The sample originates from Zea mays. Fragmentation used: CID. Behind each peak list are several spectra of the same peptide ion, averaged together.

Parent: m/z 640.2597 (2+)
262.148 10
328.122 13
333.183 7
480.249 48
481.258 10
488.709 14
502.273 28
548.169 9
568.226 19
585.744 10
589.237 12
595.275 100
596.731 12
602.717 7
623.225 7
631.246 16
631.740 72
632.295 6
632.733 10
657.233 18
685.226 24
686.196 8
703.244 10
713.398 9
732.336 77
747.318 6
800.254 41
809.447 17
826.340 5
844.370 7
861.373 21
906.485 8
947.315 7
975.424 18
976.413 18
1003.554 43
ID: SGC[Carbamidomethyl]NEHN[Deamidated]FASR
Assignment confidence: near certain
Formula: C50H74N18O20S
Calculated monoisotopic mass: 1278.5047 Da
Explained intensity: 70%
Cleavages seen: 9 of 10
Order not fixed by the main ion series: S10-R11
Marked peaks: y5+ 595.275, y6+ 732.336, p-NH3++ 631.740, y4+ 480.249, b7+ 800.254, b6+ 685.226, y7+ 861.373, y9++ 568.226, a6+ 657.233, y8+ iso1 976.413, y8+ 975.424, p-H2O++ 631.246, y10++ 596.731, y4+ iso1 481.258, y2+ 262.148, b5+ 548.169, b8+ 947.315, y3+ 333.183